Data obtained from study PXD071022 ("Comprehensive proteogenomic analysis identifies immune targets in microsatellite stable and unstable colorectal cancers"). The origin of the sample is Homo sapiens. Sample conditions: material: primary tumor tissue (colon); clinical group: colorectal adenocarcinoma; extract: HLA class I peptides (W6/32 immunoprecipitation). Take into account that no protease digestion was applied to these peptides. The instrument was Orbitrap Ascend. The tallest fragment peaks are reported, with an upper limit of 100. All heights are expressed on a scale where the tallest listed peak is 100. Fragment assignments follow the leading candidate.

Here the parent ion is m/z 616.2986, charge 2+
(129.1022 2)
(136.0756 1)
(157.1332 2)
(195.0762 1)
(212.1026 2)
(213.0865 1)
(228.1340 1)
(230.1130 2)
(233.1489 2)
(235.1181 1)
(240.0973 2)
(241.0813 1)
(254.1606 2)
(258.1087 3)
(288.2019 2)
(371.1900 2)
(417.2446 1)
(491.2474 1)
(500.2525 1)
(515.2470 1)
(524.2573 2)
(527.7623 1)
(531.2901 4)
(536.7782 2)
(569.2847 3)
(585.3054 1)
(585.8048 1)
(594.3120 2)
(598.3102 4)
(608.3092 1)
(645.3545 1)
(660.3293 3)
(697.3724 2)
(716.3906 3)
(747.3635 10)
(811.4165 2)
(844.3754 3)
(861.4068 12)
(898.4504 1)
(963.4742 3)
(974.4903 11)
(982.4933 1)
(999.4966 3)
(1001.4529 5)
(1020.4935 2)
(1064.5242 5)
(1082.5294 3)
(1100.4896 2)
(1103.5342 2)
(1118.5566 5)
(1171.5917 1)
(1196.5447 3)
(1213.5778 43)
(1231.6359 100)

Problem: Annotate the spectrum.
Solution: a2 (230.1130), b2-H2O (240.0973), b2-NH3 (241.0813), b2 (258.1087), y2 (288.2019), b3 (371.1900), y3 (417.2446), y4 (531.2901), y5 (660.3293), y6 (747.3635), y7-NH3 (844.3754), y7 (861.4068), y8 (974.4903), b9 (1100.4896), y9 (1103.5342)

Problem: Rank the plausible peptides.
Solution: QELNSENERL, probability 0.99
Probably co-isolated: RPWEKNSTTL/2 at m/z 616.33, with y2 (233.1489), b2 (254.1606), b4 (569.2847), b6 (811.4165), b7 (898.4504), b8 (999.4966)